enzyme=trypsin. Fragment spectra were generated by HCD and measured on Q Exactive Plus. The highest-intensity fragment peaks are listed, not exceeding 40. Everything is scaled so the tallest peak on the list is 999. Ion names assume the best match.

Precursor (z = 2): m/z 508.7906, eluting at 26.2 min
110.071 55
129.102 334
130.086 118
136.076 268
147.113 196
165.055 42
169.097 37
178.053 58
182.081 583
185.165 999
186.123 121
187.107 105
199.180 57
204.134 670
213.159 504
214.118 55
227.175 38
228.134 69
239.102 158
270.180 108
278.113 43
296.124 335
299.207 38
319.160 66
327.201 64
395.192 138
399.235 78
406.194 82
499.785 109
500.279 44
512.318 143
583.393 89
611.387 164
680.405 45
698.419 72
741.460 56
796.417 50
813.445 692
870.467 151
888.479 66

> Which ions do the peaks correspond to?
y1 +K (147.11) | y2 +G (204.13) | y3 +D (319.16) | y4 +S (406.19) | b3 +RLE (399.24) | b4 +I (512.32) | b5 +V (611.39) | b6 +S (698.42) | b7 +D (813.45) | b8 +G (870.47) | y1-H2O (129.10) | y1-NH3 (130.09) | y2-H2O (186.12) | y2-NH3 (187.11) | b6-H2O (680.41) | b7-NH3 (796.42) | a5 (583.39) | parent-H2O(2+) (499.79) | parent-NH3(2+) (500.28)

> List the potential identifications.
RLEIVSDGK
Estimated confidence: 0.99